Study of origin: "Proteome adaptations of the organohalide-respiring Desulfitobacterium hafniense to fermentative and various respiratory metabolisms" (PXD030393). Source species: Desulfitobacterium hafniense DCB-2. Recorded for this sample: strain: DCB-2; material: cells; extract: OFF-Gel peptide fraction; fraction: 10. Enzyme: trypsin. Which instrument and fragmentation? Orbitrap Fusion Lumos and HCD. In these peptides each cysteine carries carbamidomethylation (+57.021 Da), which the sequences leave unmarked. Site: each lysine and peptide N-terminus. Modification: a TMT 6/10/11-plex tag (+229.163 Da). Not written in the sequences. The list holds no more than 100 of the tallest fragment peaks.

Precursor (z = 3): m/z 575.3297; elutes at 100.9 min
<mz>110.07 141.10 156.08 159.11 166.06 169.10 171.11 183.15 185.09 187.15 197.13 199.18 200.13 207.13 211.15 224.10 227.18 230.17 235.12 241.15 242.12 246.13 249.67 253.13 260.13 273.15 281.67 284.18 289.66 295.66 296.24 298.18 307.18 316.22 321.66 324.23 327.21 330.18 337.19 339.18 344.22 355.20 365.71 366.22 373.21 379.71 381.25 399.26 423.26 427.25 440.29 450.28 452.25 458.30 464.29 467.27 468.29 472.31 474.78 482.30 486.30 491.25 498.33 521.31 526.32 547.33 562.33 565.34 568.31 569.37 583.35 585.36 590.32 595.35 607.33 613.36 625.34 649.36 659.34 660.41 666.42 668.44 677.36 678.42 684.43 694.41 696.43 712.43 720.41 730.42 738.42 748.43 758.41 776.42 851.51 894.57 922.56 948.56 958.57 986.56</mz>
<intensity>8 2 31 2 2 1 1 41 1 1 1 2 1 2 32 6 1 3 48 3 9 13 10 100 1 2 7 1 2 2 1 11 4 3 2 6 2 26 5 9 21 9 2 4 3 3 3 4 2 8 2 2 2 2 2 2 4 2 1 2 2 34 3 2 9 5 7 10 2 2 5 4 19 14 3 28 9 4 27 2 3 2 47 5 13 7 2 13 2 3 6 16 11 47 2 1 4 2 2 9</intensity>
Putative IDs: {"NM[+15.9949]VSVPLIGTTIPH": "99%"}
Modified residues: oxidation on M2 | Molecular formula: C74[13C]4H131N18[15N]O22S | Calculated mass: 1722.9541 Da | Mass error: +7.6 ppm | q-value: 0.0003 | Source protein: Small ribosomal subunit protein uS5 (rpsE, B8G1Y3) | Location: 70-83 | Taxon: Desulfitobacterium hafniense | Precursor neutral mass: 1722.967 Da | Peptide ends: one end was not made by the enzyme | Stretches of unproven order: none
Fragment matches: 110.07 -> immonium H; 156.08 -> y1; 171.11 -> IG internal; 183.15 -> PL-CO internal; 197.13 -> VP internal; 199.18 -> LI-CO internal; 211.15 -> PL internal; 227.18 -> LI internal; 230.17 -> whole tag; 235.12 -> y2-H2O; 242.12 -> GTT-H2O internal; 253.13 -> y2; 260.13 -> GTT internal; 316.22 -> a1; 324.23 -> PLI internal; 344.22 -> b1; 366.22 -> y3; 373.21 -> IGTT internal; 381.25 -> PLIG internal; 427.25 -> b2-CH4SO; 467.27 -> y4; 474.78 -> y9^2; 482.30 -> PLIGT internal; 491.25 -> b2; 526.32 -> b3-CH4SO; 562.33 -> a3; 568.31 -> y5; 583.35 -> PLIGTT internal; 590.32 -> b3; 607.33 -> y6-H2O; 613.36 -> b4-CH4SO; 625.34 -> y6; 649.36 -> a4; 659.34 -> b4-H2O; 677.36 -> b4; 712.43 -> b5-CH4SO; 720.41 -> y7-H2O; 738.42 -> y7; 748.43 -> a5; 758.41 -> b5-H2O; 776.42 -> b5; 851.51 -> y8; 922.56 -> b7-CH4SO; 948.56 -> y9; 958.57 -> a7; 986.56 -> b7